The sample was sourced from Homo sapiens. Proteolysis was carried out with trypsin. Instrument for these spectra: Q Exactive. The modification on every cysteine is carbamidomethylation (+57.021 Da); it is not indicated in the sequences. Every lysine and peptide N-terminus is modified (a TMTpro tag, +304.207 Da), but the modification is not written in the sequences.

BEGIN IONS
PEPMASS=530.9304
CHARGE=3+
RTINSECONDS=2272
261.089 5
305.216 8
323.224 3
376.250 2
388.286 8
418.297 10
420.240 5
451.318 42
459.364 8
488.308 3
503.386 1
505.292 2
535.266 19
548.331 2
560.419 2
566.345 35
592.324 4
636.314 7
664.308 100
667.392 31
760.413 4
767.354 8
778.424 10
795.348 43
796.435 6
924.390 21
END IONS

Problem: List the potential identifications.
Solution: DDEMETDK (0.99)

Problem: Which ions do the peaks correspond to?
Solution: y1 (451.318) | y2 (566.345) | y3 (667.392) | y4 (796.435) | b1 (420.240) | b2 (535.266) | b3 (664.308) | b4 (795.348) | b5 (924.390) | y2-H2O (548.331) | y4-H2O (778.424) | a3 (636.314) | a4 (767.354) | EM internal (261.089)

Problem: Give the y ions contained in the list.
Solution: y1, y2, y3 and y4.

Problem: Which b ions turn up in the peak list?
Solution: b1, b2, b3, b4 and b5.

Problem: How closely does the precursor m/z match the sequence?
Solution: Against the calculated m/z of 530.9319, the error is -2.9 ppm.

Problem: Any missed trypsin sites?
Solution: None were missed.